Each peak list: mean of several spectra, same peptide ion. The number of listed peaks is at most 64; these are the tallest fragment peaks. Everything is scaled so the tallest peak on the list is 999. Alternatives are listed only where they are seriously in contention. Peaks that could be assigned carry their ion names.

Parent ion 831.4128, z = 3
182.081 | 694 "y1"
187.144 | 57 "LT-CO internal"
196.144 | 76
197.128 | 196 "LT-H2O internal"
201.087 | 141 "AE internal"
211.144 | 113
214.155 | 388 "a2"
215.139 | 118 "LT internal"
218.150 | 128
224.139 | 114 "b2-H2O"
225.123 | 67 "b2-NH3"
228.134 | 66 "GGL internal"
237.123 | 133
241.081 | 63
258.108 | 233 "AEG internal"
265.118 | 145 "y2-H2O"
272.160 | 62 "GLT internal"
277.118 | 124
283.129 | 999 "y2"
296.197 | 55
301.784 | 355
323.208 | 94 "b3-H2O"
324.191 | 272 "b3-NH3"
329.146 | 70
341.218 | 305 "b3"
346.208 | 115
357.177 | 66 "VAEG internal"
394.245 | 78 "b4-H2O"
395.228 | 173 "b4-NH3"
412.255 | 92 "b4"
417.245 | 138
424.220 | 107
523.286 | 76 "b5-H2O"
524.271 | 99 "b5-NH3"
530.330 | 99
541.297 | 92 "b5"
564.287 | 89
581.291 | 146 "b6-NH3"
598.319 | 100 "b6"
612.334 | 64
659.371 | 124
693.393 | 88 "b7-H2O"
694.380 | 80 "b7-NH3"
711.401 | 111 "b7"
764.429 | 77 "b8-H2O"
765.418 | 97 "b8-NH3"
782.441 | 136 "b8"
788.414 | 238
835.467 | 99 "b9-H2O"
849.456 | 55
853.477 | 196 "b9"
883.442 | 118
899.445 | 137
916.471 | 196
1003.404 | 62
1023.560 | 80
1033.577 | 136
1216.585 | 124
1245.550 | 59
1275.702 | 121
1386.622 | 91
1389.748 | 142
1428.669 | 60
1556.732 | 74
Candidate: QLVAEGIAAIQC[Carbamidomethyl]GAFHNTTGGLTY
Confidence in the match: probable, 90%
Chemical formula: C109H170N30O35S
Bonds covered: 9 of 23

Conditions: The biological material was derived from Escherichia coli. Ion dissociation was performed by HCD.